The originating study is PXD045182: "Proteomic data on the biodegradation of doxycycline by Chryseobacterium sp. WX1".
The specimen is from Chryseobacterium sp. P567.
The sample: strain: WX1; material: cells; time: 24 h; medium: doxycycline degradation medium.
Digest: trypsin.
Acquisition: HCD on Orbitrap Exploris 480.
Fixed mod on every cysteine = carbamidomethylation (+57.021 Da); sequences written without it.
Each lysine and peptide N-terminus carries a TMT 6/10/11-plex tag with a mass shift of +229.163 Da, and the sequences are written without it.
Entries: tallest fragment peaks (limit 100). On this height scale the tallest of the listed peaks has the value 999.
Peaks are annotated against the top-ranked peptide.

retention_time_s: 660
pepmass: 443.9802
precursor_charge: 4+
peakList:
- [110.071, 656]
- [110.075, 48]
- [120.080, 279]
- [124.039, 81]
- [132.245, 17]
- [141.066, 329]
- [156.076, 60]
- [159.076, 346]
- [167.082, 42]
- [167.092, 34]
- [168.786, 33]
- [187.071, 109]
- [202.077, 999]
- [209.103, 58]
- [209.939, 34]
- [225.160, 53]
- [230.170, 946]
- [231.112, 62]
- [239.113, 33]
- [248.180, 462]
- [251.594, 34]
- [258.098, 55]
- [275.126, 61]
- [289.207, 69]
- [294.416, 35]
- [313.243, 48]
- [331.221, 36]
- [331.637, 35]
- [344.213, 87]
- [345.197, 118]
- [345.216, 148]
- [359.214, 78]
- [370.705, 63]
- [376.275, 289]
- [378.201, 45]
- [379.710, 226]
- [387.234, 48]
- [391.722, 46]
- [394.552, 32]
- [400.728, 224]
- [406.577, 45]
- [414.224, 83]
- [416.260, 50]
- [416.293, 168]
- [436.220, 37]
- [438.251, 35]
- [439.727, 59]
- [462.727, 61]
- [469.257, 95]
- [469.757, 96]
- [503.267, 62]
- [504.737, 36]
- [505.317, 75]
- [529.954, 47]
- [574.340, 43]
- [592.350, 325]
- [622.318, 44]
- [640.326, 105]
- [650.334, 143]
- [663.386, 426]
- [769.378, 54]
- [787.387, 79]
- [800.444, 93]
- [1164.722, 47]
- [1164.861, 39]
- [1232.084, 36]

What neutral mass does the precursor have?
1771.892 Da, i.e. (m/z − 1.00728) × 4.

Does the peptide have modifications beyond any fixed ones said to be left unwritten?
No modifications to list.

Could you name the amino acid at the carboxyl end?
K = lysine.

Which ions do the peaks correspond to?
376.275 → y(1) +K
505.317 → y(2) +E
592.350 → y(3) +S
663.386 → y(4) +A
800.444 → y(5) +H
400.728 → y(5)^2
469.257 → y(6)^2 +H
650.334 → b(4)
574.340 → y(3)-H2O
391.722 → y(5)-H2O^2
110.071 → Imm-H
120.080 → Imm-F
230.170 → cleaved tag
469.757 → y(6)^2+i

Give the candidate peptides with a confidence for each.
GEFSADHHASEK
Estimated confidence: secure

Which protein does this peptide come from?
Uridine phosphorylase (AOB46_10640, A0A0N0IW62, Chryseobacterium indologenes), residues 261 to 272; the same sequence is also encoded elsewhere (other genes: 5).